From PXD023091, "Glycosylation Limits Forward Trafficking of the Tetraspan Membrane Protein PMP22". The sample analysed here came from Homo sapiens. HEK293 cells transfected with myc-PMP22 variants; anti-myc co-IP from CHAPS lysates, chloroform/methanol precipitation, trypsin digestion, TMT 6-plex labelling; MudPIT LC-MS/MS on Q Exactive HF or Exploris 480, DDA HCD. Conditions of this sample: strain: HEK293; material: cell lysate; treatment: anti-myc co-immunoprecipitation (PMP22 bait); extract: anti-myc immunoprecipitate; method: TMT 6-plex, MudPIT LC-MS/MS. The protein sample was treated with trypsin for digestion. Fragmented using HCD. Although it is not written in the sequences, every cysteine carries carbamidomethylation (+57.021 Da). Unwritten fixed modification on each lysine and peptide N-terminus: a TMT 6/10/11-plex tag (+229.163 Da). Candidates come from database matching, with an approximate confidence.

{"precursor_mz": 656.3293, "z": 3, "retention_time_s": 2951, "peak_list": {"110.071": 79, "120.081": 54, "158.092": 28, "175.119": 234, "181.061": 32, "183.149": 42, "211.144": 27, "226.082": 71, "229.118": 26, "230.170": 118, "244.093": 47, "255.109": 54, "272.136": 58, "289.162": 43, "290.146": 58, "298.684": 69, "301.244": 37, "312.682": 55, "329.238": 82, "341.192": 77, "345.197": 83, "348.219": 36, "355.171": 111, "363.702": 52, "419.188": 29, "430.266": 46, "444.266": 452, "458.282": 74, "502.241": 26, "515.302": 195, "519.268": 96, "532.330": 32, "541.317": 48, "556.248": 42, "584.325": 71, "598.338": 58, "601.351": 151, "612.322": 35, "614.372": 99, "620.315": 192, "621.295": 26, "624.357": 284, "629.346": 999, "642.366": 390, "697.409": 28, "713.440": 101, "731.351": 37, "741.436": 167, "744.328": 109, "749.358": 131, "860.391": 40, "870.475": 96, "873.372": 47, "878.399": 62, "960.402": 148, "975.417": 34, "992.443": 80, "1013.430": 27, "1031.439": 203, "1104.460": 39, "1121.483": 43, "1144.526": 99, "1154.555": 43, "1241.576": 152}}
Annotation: {"175.119": "y1", "290.146": "y2", "419.188": "y3", "556.248": "y4", "744.328": "y6", "873.372": "y7", "960.402": "y8", "1031.439": "y9", "1144.526": "y10", "1241.576": "y11", "621.295": "y11++", "345.197": "b1", "458.282": "b2", "515.302": "b3", "629.346": "b4", "158.092": "y1-NH3", "272.136": "y2-H2O", "1013.430": "y9-H2O", "612.322": "b4-NH3", "601.351": "a4", "183.149": "PL-CO internal", "211.144": "PL internal", "110.071": "imm(H)", "230.170": "intact tag"}
Possible sequences:
#1 DLGNPPLASESTHEDR - 99%
PTMs: only the fixed ones | Calculated monoisotopic mass: 1965.9595 Da | Precursor mass error: +3.3 ppm | Share of listed intensity explained: 46% | Bonds covered: 14 of 15 | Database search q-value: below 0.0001 | Protein: Checkpoint protein HUS1 (HUS1, O60921) | Position in protein: 207-222 | Organism: Homo sapiens | Observed mass: 1965.966 Da